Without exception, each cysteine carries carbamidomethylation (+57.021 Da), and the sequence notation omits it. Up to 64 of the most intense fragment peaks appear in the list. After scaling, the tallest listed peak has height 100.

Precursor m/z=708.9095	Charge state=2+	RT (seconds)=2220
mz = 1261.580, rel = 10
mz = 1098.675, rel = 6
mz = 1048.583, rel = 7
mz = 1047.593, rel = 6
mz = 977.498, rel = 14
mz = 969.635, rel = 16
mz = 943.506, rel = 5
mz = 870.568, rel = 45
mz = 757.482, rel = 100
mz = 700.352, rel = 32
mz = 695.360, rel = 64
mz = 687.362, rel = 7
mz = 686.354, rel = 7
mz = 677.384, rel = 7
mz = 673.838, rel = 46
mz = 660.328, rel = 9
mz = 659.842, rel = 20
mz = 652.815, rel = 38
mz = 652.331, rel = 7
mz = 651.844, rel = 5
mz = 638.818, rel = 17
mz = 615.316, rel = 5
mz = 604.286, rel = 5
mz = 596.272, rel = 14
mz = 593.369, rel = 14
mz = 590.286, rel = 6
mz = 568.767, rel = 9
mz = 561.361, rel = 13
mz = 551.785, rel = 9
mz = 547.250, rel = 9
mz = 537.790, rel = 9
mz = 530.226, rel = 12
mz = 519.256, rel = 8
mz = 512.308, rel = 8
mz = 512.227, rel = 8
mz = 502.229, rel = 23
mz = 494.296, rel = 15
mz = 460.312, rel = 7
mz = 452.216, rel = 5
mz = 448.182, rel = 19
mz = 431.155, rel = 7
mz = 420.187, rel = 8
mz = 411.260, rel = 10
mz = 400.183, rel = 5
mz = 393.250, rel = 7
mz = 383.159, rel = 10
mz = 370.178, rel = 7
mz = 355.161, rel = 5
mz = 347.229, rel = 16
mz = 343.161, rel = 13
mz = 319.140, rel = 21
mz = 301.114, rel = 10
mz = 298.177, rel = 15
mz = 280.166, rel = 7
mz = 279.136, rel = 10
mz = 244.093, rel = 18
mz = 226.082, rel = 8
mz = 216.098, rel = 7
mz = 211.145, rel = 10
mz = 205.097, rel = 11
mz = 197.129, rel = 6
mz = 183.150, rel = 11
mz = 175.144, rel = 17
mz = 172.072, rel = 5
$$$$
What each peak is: b2+ at 205.097, int PVT-H2O at 280.166, int PVT at 298.177, int GNE at 301.114, b3+ at 319.140, int NEV at 343.161, y3+ at 347.229, int GNEV at 400.183, int IPVT at 411.260, a4+ at 420.187, b4-NH3+ at 431.155, b4+ at 448.182, y4+ at 460.312, int PVTIT at 512.308, a5+ at 519.256, b5-NH3+ at 530.226, b5+ at 547.250, y5+ at 561.361, b6+ at 660.328, y7+ at 757.482, y8+ at 870.568, y9+ at 969.635, y10+ at 1098.675
Peptide matches:
1. FGNEVIPVTITVK (prob. 99%)
Mods: none; Chemical formula: C66H109N15O19; Theoretical neutral mass: 1415.8024 Da; Precursor mass error: +1.4 ppm; Matched intensity: 41%; Observed mass: 1415.804 Da

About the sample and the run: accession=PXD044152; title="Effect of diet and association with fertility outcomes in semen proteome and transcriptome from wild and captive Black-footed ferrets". Organism of origin: Mustela nigripes. Proteolysis: trypsin.